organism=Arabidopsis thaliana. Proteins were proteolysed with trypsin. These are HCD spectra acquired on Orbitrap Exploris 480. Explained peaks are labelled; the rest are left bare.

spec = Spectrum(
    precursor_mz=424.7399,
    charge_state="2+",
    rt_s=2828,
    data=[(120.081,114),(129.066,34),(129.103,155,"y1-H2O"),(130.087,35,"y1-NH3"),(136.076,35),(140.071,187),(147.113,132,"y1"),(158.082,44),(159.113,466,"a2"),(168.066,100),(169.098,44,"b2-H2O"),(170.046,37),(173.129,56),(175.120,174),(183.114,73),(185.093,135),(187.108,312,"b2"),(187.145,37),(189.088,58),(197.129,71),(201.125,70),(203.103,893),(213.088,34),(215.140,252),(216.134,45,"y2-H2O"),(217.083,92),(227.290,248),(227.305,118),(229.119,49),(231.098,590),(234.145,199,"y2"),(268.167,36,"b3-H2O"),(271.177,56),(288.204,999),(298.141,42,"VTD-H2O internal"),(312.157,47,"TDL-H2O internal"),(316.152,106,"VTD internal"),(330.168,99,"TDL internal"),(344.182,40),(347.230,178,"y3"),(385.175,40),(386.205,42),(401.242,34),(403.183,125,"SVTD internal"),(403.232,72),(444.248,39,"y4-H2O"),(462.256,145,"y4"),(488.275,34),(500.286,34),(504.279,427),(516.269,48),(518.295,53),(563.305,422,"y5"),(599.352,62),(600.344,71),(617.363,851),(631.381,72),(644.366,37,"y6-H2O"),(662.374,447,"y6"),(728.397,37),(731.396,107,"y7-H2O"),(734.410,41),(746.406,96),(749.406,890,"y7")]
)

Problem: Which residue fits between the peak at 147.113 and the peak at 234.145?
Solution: Between the peaks lies a gap of 87.032, matching serine (S), for which the residue mass is 87.032.

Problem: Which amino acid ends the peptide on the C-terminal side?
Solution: The residue is lysine (K).

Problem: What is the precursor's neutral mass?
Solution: 847.465 Da, calculated as (m/z − 1.00728) × 2.

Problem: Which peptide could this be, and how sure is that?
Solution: VSVTDLSK - 0.99

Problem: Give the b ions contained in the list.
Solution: b2.